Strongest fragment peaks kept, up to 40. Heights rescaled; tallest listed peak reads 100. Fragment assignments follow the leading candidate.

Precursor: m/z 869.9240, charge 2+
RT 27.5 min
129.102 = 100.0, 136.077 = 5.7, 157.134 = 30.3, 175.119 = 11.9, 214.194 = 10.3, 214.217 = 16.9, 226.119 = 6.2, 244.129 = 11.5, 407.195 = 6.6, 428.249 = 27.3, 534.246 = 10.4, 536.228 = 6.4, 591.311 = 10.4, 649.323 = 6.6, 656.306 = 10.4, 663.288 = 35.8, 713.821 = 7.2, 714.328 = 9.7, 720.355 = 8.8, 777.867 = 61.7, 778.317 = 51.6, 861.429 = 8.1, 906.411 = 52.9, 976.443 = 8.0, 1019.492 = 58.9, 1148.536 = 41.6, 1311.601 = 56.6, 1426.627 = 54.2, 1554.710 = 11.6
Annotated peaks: 175.12 = y1 +R, 534.25 = y4 +QC[Carbamidomethyl]A, 663.29 = y5 +E, 778.32 = y6 +D, 906.41 = y7 +K, 1019.49 = y8 +L, 1148.54 = y9 +E, 1311.60 = y10 +Y, 656.31 = y10^2+, 1426.63 = y11 +D, 713.82 = y11^2+, 1554.71 = y12 +K, 777.87 = y12^2+, 428.25 = b4, 591.31 = b5 +Y, 720.36 = b6 +E, 157.13 = a2, 244.13 = int(KD), 407.20 = int(KDY), 136.08 = immonium Y, 714.33 = y11^2+ isotope
Best match: AIKDYELKDEQC[Carbamidomethyl]AR
Certainty: secure
Modifications: carbamidomethylation on C12
Chemical formula: C73H119N21O26S
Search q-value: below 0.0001
Source protein: Transmembrane 9 superfamily member (DPMN_057215, A0A9D4CU10)
Position in protein: 199-212
Taxon: Dreissena polymorpha
Precursor neutral mass: 1737.833 Da

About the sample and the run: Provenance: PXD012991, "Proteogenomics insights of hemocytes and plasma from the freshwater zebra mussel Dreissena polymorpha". Taxon: Dreissena polymorpha. Protein cleavage by trypsin. Mass spectrometer used: Q Exactive.